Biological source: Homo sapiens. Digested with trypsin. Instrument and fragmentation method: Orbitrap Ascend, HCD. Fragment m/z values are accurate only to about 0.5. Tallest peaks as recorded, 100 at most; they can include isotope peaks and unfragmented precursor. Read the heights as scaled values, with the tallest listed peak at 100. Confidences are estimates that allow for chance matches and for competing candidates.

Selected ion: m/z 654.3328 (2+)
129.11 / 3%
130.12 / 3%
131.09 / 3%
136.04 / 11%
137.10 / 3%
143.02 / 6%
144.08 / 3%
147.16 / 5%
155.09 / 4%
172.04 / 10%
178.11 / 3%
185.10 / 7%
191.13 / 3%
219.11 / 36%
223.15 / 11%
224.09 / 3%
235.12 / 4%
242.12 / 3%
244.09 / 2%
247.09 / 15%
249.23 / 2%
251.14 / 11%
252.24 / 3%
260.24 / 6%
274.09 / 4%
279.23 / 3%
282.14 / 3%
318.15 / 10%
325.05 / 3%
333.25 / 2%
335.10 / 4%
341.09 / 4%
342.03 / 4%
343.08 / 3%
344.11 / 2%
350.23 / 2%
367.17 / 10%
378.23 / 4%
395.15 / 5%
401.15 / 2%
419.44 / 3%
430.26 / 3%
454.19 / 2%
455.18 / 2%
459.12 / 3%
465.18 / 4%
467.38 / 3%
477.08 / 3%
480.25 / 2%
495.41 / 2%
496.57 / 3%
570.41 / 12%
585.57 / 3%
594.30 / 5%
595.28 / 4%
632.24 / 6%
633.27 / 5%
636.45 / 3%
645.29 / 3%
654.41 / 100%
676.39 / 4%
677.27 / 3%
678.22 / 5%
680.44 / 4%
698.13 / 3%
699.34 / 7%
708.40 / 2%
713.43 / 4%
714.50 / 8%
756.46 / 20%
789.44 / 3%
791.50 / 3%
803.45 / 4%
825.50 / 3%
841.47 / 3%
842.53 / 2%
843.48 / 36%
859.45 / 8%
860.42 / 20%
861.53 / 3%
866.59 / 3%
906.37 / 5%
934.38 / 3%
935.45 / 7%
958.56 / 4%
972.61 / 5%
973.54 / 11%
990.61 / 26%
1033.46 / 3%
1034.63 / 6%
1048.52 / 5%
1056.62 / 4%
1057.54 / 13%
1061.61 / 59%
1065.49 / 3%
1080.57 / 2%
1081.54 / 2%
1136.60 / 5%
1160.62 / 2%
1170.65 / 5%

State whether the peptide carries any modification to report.
Yes, the peptide is modified: a heavy SILAC label on R12.

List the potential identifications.
FVAFSGEGQSLR(+10)
Posterior probability: 0.99

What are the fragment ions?
185.10 (y1) | 219.11 (a2) | 247.09 (b2) | 318.15 (b3) | 367.17 (y3-H2O) | 465.18 (b4) | 495.41 (y4-H2O) | 570.41 (y5) | 699.34 (y6) | 756.46 (y7) | 825.50 (y8-H2O) | 843.48 (y8) | 906.37 (b9-NH3) | 972.61 (y9-H2O) | 973.54 (y9-NH3) | 990.61 (y9) | 1061.61 (y10) | 1160.62 (y11)

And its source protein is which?
Ubiquitin recognition factor in ER-associated degradation protein 1 (UFD1, Q92890), residues 290 to 301.